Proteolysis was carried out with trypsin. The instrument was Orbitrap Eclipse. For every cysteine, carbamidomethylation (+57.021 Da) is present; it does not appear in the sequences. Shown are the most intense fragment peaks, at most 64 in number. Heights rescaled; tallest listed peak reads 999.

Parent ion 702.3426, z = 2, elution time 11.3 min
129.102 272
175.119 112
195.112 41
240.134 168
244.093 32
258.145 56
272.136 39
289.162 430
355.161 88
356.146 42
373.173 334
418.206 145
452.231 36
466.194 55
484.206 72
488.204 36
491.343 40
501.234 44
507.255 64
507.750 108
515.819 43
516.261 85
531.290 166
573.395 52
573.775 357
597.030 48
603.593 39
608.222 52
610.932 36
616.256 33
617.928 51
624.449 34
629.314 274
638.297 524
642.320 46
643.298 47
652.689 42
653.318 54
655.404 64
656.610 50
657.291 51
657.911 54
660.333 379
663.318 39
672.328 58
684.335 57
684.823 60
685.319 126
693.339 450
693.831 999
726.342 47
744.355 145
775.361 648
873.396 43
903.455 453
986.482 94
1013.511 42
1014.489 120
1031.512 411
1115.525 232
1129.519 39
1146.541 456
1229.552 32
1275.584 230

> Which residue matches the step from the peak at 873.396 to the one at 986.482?
The difference is 113.086, which corresponds to leucine or isoleucine (L/I), residue mass 113.084.

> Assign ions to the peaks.
175.119 -> y1, 240.134 -> b2-H2O, 244.093 -> int(DQ), 258.145 -> b2, 272.136 -> y2-NH3, 289.162 -> y2, 355.161 -> b3-H2O, 356.146 -> b3-NH3, 373.173 -> b3, 418.206 -> y3, 452.231 -> y7^2, 484.206 -> b4-NH3, 501.234 -> b4, 507.255 -> y8-H2O^2, 507.750 -> y8-NH3^2, 516.261 -> y8^2, 531.290 -> y4, 573.775 -> y9^2, 638.297 -> y10^2, 642.320 -> y5-H2O, 660.333 -> y5, 693.339 -> parent-H2O^2, 693.831 -> parent-NH3^2, 726.342 -> b6-H2O, 744.355 -> b6, 775.361 -> y6, 873.396 -> b7, 903.455 -> y7, 986.482 -> b8, 1013.511 -> y8-H2O, 1014.489 -> y8-NH3, 1031.512 -> y8, 1115.525 -> b9, 1129.519 -> y9-NH3, 1146.541 -> y9, 1275.584 -> y10

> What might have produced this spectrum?
1. KEDQKDEIENR (99%)

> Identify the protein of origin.
Protein TIC 214 (ycf1, A0A0F6NG81, Pisum sativum), residues 759 to 769; it is shared, with other genes numbering 3.

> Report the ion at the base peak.
The ion at m/z 693.831 is parent-NH3^2, corresponding to the whole peptide after loss of ammonia.

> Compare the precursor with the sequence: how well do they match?
The m/z should be 702.3417 in theory, so the error is +1.3 ppm.

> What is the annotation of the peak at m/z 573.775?
Ion: y9^2. m/z: 573.775. Corresponds to the last 9 residues (DQKDEIENR), charge 2+.